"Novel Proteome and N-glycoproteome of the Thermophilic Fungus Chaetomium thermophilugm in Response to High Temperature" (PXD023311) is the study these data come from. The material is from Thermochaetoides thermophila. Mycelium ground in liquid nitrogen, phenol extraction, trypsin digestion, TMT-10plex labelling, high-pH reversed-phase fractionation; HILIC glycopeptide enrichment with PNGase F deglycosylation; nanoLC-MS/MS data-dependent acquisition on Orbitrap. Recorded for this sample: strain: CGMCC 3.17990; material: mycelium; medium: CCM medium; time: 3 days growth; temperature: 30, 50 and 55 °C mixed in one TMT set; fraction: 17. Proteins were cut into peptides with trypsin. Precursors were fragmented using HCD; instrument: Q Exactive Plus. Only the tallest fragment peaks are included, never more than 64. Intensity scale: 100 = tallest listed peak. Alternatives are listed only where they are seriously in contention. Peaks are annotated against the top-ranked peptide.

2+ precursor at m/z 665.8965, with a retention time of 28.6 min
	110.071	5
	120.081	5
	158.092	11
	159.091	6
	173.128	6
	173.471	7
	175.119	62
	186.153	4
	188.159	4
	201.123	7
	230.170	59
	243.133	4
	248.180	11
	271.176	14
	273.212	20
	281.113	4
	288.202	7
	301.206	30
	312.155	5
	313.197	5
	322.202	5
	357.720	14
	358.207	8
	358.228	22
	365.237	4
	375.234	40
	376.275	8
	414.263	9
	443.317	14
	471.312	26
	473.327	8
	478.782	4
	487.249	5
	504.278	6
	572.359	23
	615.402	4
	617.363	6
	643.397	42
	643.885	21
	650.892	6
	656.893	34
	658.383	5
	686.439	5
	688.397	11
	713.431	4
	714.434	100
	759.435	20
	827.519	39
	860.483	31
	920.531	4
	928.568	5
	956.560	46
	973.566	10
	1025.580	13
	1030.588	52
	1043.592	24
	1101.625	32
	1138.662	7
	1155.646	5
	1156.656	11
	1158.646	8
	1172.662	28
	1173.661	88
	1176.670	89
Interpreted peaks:
158.092: y1-NH3
173.128: int(SL-CO)
175.119: y1
201.123: int(SL)
230.170: whole tag
243.133: int(IE)
271.176: y2-NH3
273.212: a1
288.202: y2
301.206: b1
358.207: y3-NH3
358.228: b2
375.234: y3
443.317: a3
471.312: b3
487.249: y4-NH3
504.278: y4
572.359: b4
615.402: a5
617.363: y5
643.397: b5
656.893: parent-H2O²⁺
686.439: a6
688.397: y6
714.434: b6
759.435: y7
827.519: b7
860.483: y8
928.568: a8
956.560: b8
973.566: y9
1025.580: b9-H2O
1030.588: y10
1043.592: b9
1138.662: b10-H2O
Leading candidate: (tmt)-AGLTAAIESLR [firm]
Elemental formula: C55[13C]4H104N15[15N]O18
Matched intensity: 67%
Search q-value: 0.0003
Protein match: L-glutamate gamma-semialdehyde dehydrogenase (CTHT_0060010, G0SEX2)
Position in protein: 29-39
Residues the ladder does not order: none